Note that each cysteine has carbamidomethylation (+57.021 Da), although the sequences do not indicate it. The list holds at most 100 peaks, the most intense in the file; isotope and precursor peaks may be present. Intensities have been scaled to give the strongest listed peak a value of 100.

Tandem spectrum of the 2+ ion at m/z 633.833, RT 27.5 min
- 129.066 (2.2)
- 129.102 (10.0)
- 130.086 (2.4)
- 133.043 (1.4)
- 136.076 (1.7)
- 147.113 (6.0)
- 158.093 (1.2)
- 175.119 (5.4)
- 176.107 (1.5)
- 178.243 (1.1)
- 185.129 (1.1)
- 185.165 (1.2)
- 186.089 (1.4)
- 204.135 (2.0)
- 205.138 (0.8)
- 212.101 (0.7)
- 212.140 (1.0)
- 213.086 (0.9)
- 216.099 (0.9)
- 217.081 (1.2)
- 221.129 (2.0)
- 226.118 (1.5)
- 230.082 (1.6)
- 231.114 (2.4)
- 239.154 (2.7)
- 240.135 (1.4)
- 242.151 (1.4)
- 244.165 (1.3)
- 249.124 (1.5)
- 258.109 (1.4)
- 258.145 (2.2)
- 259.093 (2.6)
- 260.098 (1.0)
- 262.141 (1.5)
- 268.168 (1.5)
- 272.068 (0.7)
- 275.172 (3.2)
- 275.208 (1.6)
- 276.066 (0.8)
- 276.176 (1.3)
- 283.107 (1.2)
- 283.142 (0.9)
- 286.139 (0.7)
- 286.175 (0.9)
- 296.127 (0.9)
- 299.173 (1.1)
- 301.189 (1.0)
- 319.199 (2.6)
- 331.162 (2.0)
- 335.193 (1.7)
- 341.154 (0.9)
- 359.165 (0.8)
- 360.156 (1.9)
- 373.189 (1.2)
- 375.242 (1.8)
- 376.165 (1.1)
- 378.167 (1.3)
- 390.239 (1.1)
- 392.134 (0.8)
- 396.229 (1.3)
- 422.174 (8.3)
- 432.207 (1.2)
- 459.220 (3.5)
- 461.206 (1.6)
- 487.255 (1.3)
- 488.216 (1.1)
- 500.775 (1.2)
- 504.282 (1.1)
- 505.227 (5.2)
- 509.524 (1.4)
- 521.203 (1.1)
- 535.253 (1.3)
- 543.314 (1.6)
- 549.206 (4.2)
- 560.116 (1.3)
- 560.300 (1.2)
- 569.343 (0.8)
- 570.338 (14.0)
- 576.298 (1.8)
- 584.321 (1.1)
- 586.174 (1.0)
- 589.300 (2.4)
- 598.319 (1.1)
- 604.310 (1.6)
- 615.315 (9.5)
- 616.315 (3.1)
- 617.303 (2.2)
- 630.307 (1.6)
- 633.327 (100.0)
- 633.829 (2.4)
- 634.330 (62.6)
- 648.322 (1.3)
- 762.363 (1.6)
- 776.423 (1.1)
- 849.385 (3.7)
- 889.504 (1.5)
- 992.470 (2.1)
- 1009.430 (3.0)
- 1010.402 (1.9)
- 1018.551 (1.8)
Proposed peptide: FTELKEEN[+0.9840]KK
Certainty: firm
Theoretical neutral mass: 1265.6503 Da
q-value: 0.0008
Observed mass: 1265.651 Da
Order not shown by the fragments: none
Interpreted peaks: 129.102 y1-H2O+, 147.113 y1+, 130.086 y1-NH3+, 231.114 b2-H2O+, 992.470 b8+, 221.129 a2+, 360.156 b3-H2O+, 1018.551 y8+, 275.208 y2+, 630.307 y5-H2O+, 889.504 y7+, 249.124 b2+, 648.322 y5+, 378.167 b3+, 500.775 y8-H2O++, 560.300 y9++, 776.423 y6+, 488.216 b8-NH3++, 390.239 y3+

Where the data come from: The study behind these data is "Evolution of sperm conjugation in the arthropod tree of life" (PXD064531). Experimental condition: organism: Cuerna striata; material: spermatostyles (pooled from several males); extract: SDS-PAGE gel slice, in-gel tryptic digest; fraction: gel slice 4. Protein digestion was performed with trypsin. Source instrument: Orbitrap Fusion Lumos.